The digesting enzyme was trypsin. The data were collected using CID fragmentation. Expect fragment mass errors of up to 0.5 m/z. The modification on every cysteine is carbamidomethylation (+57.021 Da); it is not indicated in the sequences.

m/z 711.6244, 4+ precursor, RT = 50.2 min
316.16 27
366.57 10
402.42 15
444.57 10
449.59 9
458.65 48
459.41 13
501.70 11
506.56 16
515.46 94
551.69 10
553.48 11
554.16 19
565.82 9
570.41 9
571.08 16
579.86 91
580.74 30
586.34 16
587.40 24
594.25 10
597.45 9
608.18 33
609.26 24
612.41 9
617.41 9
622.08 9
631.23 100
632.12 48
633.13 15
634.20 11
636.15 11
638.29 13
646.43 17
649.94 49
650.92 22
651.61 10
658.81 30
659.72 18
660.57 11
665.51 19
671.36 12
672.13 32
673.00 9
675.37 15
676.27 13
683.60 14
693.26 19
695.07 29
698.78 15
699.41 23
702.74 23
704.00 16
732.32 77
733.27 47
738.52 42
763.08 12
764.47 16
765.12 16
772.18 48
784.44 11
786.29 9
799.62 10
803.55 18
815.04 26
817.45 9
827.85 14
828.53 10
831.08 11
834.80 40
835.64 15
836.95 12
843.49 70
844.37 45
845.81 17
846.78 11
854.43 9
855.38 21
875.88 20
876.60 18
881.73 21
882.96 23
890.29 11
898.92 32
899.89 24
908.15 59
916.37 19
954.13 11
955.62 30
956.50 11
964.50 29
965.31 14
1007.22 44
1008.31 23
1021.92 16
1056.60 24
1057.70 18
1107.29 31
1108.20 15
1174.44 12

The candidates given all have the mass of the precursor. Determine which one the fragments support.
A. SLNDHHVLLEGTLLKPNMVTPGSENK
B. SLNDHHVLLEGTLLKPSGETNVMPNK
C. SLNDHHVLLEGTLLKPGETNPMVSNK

SLNDHHVLLEGTLLKPNMVTPGSENK, candidate A. b and y ions with a match: 30 for A, 23 for B and 24 for C.

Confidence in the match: near certain
Annotation:
631.23 → y6
732.32 → y7
764.47 → y14²⁺
815.04 → y15²⁺
843.49 → y16²⁺
908.15 → y17²⁺
964.50 → y18²⁺
402.42 → b7²⁺
916.37 → b8
458.65 → b8²⁺
515.46 → b9²⁺
579.86 → b10²⁺
608.18 → b11²⁺
658.81 → b12²⁺
772.18 → b14²⁺
1007.22 → b18²⁺
1056.60 → b19²⁺
1107.29 → b20²⁺
738.52 → b20³⁺
632.12 → y6 13C
733.27 → y7 13C